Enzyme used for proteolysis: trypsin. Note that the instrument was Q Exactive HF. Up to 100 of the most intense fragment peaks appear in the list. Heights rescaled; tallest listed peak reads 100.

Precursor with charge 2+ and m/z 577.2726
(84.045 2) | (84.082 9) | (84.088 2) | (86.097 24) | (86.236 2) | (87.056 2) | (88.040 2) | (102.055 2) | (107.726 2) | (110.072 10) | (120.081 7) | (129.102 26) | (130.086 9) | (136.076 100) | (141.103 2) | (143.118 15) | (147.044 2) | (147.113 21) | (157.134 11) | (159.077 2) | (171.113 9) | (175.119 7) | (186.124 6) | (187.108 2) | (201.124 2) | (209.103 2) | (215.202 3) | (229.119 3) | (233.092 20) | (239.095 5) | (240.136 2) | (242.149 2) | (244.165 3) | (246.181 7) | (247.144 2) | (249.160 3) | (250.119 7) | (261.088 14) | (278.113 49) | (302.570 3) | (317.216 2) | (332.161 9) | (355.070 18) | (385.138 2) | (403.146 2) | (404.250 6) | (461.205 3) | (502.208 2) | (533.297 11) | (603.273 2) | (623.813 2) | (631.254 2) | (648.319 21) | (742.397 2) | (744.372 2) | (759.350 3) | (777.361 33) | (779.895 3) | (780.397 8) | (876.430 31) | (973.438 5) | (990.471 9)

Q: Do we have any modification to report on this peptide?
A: No, none to report.

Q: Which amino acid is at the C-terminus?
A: K, lysine.

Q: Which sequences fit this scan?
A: YNVEDESAVK [0.99]

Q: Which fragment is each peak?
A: 84.045 Imm-E-H2O; 84.082 Imm-K-NH3; 87.056 Imm-N; 88.040 Imm-D; 102.055 Imm-E; 129.102 y1-H2O; 130.086 y1-NH3; 136.076 Imm-Y; 143.118 int. AV-CO; 147.113 y1; 159.077 int. SA; 171.113 int. AV; 201.124 int. VE-CO; 229.119 int. VE; 246.181 y2; 250.119 a2; 261.088 b2-NH3; 278.113 b2; 317.216 y3; 403.146 int. DESA; 404.250 y4; 533.297 y5; 648.319 y6; 759.350 y7-H2O; 777.361 y7; 876.430 y8; 973.438 y9-NH3; 990.471 y9

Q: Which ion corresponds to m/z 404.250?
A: m/z 404.250: y4, the last 4 residues (SAVK), charge 1+.